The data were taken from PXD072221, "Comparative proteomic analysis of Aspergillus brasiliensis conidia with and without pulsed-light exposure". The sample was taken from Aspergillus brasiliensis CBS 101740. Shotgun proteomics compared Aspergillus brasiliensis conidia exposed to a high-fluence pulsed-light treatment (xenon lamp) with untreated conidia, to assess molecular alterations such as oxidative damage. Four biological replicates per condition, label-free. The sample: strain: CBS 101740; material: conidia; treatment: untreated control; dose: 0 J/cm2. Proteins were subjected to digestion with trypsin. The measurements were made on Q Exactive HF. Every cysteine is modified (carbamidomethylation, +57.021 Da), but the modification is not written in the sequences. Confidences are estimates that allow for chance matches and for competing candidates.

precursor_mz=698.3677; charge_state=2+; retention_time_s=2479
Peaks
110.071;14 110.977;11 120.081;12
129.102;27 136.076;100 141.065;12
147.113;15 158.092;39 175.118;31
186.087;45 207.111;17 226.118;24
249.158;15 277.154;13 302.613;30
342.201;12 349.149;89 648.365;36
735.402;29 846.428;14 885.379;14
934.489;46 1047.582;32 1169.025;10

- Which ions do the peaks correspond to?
  y1	147.11
y5	648.37
y6	735.40
y8	934.49
y9	1047.58
b2	186.09
b3	349.15
y1-H2O	129.10
y7-NH3	846.43
a2	158.09
internal PQ	226.12
internal YL-CO	249.16
internal YL	277.15
imm. Y	136.08

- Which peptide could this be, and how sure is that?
  - NAYLAQSPQLYK	99%

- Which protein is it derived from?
  Aspartate--tRNA ligase, cytoplasmic (ASPBRDRAFT_123323, A0A1L9ULU7), residues 292 to 303.

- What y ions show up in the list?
  y1, y5, y6, y8 and y9.

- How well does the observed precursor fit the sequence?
  Expected m/z 698.3670; deviation +1.0 ppm.

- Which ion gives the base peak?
  The peak at m/z 136.076 belongs to imm. Y, i.e. the immonium ion of tyrosine.